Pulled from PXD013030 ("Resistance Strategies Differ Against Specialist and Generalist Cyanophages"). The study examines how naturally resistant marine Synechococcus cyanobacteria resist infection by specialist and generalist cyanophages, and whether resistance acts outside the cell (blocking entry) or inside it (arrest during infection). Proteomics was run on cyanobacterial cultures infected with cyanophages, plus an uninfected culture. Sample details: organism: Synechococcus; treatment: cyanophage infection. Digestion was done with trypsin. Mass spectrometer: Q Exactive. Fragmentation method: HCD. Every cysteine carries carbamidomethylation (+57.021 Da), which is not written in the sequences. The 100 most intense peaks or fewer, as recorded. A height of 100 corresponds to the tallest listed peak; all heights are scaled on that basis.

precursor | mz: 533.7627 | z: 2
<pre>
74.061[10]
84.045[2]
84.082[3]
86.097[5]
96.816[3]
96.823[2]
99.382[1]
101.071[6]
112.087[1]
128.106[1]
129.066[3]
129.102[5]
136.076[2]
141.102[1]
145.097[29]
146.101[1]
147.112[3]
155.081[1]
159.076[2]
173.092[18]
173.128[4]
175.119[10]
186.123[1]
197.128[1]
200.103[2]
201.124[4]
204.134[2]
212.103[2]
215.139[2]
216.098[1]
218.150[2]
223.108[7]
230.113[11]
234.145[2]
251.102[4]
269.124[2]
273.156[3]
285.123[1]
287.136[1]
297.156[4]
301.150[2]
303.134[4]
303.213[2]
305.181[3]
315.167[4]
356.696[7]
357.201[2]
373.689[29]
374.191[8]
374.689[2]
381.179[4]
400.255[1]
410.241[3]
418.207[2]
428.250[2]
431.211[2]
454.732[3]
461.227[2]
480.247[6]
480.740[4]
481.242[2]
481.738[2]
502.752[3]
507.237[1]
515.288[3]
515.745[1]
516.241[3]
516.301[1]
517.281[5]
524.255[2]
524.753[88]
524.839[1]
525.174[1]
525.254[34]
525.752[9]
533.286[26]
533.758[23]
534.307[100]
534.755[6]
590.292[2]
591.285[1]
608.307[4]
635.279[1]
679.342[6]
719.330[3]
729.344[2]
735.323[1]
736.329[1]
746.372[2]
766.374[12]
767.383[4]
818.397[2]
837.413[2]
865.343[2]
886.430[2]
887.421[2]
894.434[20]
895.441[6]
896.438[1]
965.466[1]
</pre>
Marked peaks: 524.753 p-18^2+; 525.254 p-18^2+ isotope; 145.097 a2; 894.434 y9; 173.092 b2; 766.374 y7; 230.113 b3; 74.061 a1; 525.752 p-18^2+ 2nd isotope; 895.441 y9 isotope; 679.342 y6; 480.247 y4; 101.071 imm. Q; 129.102 y1-18; 201.124 y2-17; 767.383 y7 isotope; 381.179 y3; 608.307 y5; 84.082 imm. K-17; 147.112 y1; 273.156 a4; 129.066 internal-AG; 218.150 y2; 837.413 y8; 84.045 imm. Q-17; 269.124 internal-SAQ-18; 212.103 b3-18; 301.150 b4; 159.076 internal-AS; 200.103 internal-AQ; 896.438 y9 2nd isotope; 155.081 b2-18; 146.101 a2 isotope; 287.136 internal-SAQ; 591.285 y5-17; 965.466 y10; 216.098 internal-GAS
Top candidate: TAGASAQVM(+31.99)AK
Conf.: 0.90
Next best: none close
Chemical formula: C42H75N13O17S
Calculated monoisotopic mass: 1065.5125 Da
Error: -1.5 ppm
Precursor neutral mass: 1065.511 Da
Order taken from the database: none